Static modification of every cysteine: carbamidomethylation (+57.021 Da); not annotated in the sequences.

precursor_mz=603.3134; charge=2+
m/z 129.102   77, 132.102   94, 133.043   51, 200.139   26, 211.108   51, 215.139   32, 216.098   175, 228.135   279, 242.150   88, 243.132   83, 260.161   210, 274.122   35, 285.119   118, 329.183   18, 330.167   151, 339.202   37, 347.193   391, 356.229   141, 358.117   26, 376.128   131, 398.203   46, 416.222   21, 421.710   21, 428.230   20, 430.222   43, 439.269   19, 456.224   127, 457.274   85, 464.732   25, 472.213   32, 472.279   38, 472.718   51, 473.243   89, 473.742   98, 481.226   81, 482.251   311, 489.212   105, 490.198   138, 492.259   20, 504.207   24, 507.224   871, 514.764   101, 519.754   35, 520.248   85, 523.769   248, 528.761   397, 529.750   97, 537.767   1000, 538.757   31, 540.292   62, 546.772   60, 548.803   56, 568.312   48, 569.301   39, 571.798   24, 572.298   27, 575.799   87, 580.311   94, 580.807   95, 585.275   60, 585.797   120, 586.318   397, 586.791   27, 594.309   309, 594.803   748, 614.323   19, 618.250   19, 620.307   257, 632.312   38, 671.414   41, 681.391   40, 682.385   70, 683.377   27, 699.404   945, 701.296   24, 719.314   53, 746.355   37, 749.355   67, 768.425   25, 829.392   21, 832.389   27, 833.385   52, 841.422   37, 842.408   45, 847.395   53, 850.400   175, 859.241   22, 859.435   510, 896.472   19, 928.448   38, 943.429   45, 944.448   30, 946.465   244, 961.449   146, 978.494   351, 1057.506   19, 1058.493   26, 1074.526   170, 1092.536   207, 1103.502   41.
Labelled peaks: y1 132.102, y2 260.161, y3 347.193, y4 507.224, y5 620.307, y6 749.355, y7 850.400, y8 978.494, y9 1092.536, y9^2 546.772, b2 228.135, b3 356.229, b4 457.274, b5 586.318, b6 699.404, b7 859.435, b7^2 430.222, b8 946.465, b8^2 473.742, b9 1074.526, b9^2 537.767, y2-18 242.150, y2-17 243.132, y3-18 329.183, y3-17 330.167, y4-18 489.212, y4-17 490.198, y7-18 832.389, b2-17 211.108, b3-17 339.202, b4-18 439.269, b5-18 568.312, b6-18 681.391, b7-18 841.422, b7-17 842.408, b7-17^2 421.710, b8-18 928.448, b8-18^2 464.732, b9-17 1057.506, b9-18^2 528.761, a2 200.139, a6 671.414, precursor-18^2 594.309, precursor-17^2 594.803, int. SQ 216.098, int. IC 274.122, int. CSQ-18 358.117, int. CSQ 376.128, int. KTEI 472.279, Imm-C(cam) 133.043
ID: INKTEICSQL
Chance of being right: 0.99
Next best: none
Formula: C50H88N14O18S; Precursor mass error: +0.1 ppm; Matched intensity: 76%; Bonds covered: 9 of 9

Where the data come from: Sample details: run type: standard. Peptide fragmentation: HCD. Sample: chemically synthesised peptides.